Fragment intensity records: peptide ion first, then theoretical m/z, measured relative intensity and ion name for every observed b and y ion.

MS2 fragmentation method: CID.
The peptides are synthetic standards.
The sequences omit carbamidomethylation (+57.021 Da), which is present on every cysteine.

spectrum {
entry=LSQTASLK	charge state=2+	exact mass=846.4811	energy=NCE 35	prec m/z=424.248
m/z	intensité	attribution
734.404	41	y7
701.383	2	b7
647.372	100	y6
519.314	42	y5
501.267	5	b5
430.230	1	b4
418.266	21	y4
367.706	7	y7(2+)
347.229	11	y3
329.182	4	b3
324.190	27	y6(2+)
260.197	4	y2
201.123	37	b2
147.113	4	y1
}

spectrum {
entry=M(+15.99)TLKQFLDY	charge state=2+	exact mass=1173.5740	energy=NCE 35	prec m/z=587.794
m/z	intensité	attribution
993.507	24	b8
926.498	6	y7
878.480	54	b7
813.414	7	y6
765.396	12	b6
685.319	3	y5
618.328	4	b5
557.261	5	y4
497.257	100	b8(2+)
490.269	2	b4
439.744	7	b7(2+)
410.192	4	y3
362.174	5	b3
297.108	33	y2
249.090	7	b2
182.081	8	y1
}

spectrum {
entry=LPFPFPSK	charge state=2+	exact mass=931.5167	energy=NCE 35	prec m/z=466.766
m/z	intensité	attribution
819.440	11	y7
786.419	2	b7
722.387	27	y6
602.334	2	b5
575.319	43	y5
478.266	2	y4
455.265	2	b4
410.224	100	y7(2+)
361.697	36	y6(2+)
358.213	13	b3
331.198	5	y3
288.163	2	y5(2+)
211.144	10	b2
}

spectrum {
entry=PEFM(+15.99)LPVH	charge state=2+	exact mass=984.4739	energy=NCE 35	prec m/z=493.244
m/z	intensité	attribution
888.428	17	y7
830.412	46	b7
759.386	100	y6
731.343	3	b6
634.291	31	b5
612.317	19	y5
521.206	10	b4
465.282	20	y4
380.197	9	y6(2+)
374.171	14	b3
352.198	43	y3
255.145	3	y2
233.145	77	y4(2+)
227.103	41	b2
156.077	31	y1
}

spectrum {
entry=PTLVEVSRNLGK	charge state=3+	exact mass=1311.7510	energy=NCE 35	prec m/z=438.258
m/z	intensité	attribution
902.505	3	y8
773.463	3	y7
674.394	5	y6
608.356	64	y11(2+)
587.362	1	y5
583.830	2	b11(2+)
557.833	100	y10(2+)
555.319	2	b10(2+)
540.303	5	b5
501.291	40	y9(2+)
498.777	3	b9(2+)
451.756	8	y8(2+)
411.260	3	b4
387.235	13	y7(2+)
337.701	2	y6(2+)
312.192	2	b3
294.185	5	y5(2+)
204.134	2	y2
199.108	9	b2
147.113	2	y1
}

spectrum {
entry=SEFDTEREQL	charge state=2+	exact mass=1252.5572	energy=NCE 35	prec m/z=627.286
m/z	intensité	attribution
1122.470	5	b9
1037.490	29	y8
994.411	20	b8
890.421	20	y7
865.369	17	b7
775.394	17	y6
709.268	5	b6
674.347	14	y5
583.770	1	y9(2+)
580.225	9	b5
561.739	100	b9(2+)
545.304	21	y4
519.249	49	y8(2+)
497.709	5	b8(2+)
479.177	11	b4
389.203	3	y3
364.150	9	b3
260.160	5	y2
217.082	17	b2
}

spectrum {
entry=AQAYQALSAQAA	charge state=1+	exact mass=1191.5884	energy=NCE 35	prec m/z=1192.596
m/z	intensité	attribution
1103.548	100	b11
1032.511	46	b10
993.500	1	y10
922.463	2	y9
904.452	39	b9
833.415	12	b8
759.400	3	y8
746.383	15	b7
633.299	2	b6
631.341	3	y7
560.304	2	y6
434.203	2	b4
}

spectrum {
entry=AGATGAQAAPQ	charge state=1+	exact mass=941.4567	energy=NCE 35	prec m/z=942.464
m/z	intensité	attribution
814.405	1	y9
796.395	3	b10
743.368	1	y8
699.342	100	b9
628.305	10	b8
557.268	5	b7
514.262	1	y5
429.209	2	b6
}

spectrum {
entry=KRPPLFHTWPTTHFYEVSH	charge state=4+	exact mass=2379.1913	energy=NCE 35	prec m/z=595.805
m/z	intensité	attribution
1217.559	10	y10
1163.647	5	b9
1120.506	2	y9
1069.552	4	b17(2+)
1048.505	2	y17(2+)
1019.458	7	y8
999.979	1	y16(2+)
977.568	4	b8
955.497	6	b15(2+)
951.452	1	y15(2+)
918.410	10	y7
894.910	2	y14(2+)
876.520	13	b7
873.965	8	b14(2+)
821.376	11	y13(2+)
800.431	55	b13(2+)
781.352	80	y6
752.846	37	y12(2+)
751.373	25	y18(3+)
742.381	55	b18(3+)
739.461	35	b6
731.901	65	b12(2+)
713.371	73	b17(3+)
702.323	36	y11(2+)
699.339	50	y17(3+)
681.378	19	b11(2+)
680.348	95	b16(3+)
666.988	8	y16(3+)
637.334	17	b15(3+)
634.283	81	y5
609.283	79	y10(2+)
582.327	100	b9(2+)
560.757	17	y9(2+)
547.920	36	y13(3+)
533.956	67	b13(3+)
510.233	21	y8(2+)
502.233	8	y12(3+)
489.288	23	b8(2+)
488.270	7	b12(3+)
479.309	5	b4
471.220	25	y4
468.551	5	y11(3+)
459.709	23	y7(2+)
454.587	6	b11(3+)
438.764	67	b7(2+)
420.905	4	b10(3+)
406.524	2	y10(3+)
391.179	10	y6(2+)
382.256	5	b3
374.173	2	y9(3+)
370.234	8	b6(2+)
342.177	14	y3
340.491	2	y8(3+)
317.645	2	y5(2+)
296.700	2	b5(2+)
292.845	4	b7(3+)
285.203	17	b2
243.109	19	y2
240.158	2	b4(2+)
}

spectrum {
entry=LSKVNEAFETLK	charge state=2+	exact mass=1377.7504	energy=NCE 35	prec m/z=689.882
m/z	intensité	attribution
1265.674	1	y11
1232.652	9	b11
1178.642	6	y10
1119.568	4	b10
1050.547	71	y9
1018.520	10	b9
951.478	100	y8
889.478	6	b8
837.435	17	y7
742.409	6	b7
708.393	28	y6
671.372	17	b6
637.356	15	y5
633.340	40	y11(2+)
616.830	2	b11(2+)
589.824	82	y10(2+)
560.288	2	b10(2+)
542.330	8	b5
525.777	2	y9(2+)
490.287	11	y4
428.287	33	b4
361.245	9	y3
329.218	9	b3
260.197	3	y2
}